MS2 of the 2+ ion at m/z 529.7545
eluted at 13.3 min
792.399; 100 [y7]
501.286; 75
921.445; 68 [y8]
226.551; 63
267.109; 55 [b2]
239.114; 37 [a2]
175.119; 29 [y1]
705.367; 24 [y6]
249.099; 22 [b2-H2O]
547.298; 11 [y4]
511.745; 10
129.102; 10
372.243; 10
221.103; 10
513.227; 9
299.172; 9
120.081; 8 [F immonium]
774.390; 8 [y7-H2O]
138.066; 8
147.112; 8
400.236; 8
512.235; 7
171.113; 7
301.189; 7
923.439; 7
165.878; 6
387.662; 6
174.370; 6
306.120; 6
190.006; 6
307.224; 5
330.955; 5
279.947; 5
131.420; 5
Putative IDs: {"HESGTPQFR": 0.99}
PTMs: none
Elemental formula: C45H67N15O15
Calculated mass: 1057.4941 Da
Error: +0.3 ppm
Share of listed intensity explained: 55%
Backbone bonds with an ion: 5 of 8
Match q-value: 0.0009
Source protein: Methyltransferase type 11 domain-containing protein (FOMPIDRAFT_1021214, S8G7U6)
Neutral mass: 1057.494 Da
Order taken from the database: G4-T5, P6-F8

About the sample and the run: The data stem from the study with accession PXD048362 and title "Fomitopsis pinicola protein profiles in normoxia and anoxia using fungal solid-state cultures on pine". Taxon: Fomitopsis pinicola. Proteolysis: trypsin. The spectra were recorded on Orbitrap Exploris 480.